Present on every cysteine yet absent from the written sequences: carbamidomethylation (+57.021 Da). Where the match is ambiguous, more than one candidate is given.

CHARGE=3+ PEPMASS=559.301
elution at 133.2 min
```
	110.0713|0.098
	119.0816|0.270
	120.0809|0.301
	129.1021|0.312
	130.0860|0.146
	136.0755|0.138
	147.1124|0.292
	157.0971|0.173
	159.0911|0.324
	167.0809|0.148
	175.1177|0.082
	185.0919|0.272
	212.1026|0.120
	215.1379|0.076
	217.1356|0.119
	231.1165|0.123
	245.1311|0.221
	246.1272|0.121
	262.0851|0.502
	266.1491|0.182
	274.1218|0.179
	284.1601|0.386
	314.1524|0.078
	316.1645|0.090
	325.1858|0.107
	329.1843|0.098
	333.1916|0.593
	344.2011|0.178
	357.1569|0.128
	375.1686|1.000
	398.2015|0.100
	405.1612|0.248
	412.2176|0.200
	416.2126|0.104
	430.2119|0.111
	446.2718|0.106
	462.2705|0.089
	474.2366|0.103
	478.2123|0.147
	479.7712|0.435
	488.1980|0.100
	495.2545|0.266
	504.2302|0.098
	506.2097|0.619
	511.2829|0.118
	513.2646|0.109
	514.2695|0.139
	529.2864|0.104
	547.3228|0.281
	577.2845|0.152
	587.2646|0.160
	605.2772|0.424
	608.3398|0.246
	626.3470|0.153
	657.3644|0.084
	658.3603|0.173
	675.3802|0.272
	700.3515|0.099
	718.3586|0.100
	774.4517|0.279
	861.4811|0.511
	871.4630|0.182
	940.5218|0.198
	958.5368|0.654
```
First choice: TCLMVLPSVQTIWK
Reliability: firm, 99%
Formula: C76H126N18O20S2
Calculated mass: 1674.8837 Da
Share of listed intensity explained: 80%
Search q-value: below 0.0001
Order not fixed by the main ion series: T1-C2
Ions assigned: 129.1021 y1-H2O, 130.0860 y1-NH3, 147.1124 y1, 157.0971 internal PS-CO, 159.0911 W immonium, 167.0809 internal PS-H2O, 185.0919 internal PS, 215.1379 internal TI, 217.1356 internal LM-CO, 231.1165 internal MV, 245.1311 internal LM, 246.1272 internal CL-CO, 262.0851 b2, 266.1491 internal PSV-H2O, 274.1218 internal CL, 284.1601 internal PSV, 316.1645 y2-NH3, 333.1916 y2, 344.2011 internal LMV, 357.1569 b3-H2O, 375.1686 b3, 405.1612 internal CLM, 412.2176 internal PSVQ, 416.2126 internal SVQT, 446.2718 y3, 478.2123 a4, 479.7712 y8 2+, 488.1980 b4-H2O, 504.2302 internal CLMV, 506.2097 b4, 513.2646 internal PSVQT, 547.3228 y4, 577.2845 a5, 587.2646 b5-H2O, 605.2772 b5, 626.3470 internal PSVQTI, 657.3644 y5-H2O, 658.3603 y5-NH3, 675.3802 y5, 700.3515 b6-H2O, 718.3586 b6, 774.4517 y6, 861.4811 y7, 940.5218 y8-H2O, 958.5368 y8

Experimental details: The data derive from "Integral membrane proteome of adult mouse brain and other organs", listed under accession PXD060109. Sample: Mus musculus. Sample details: genotype: wild type; material: lung; extract: integral membrane fraction (carbonate-extracted); time: adult. Enzymatic digestion was performed using trypsin.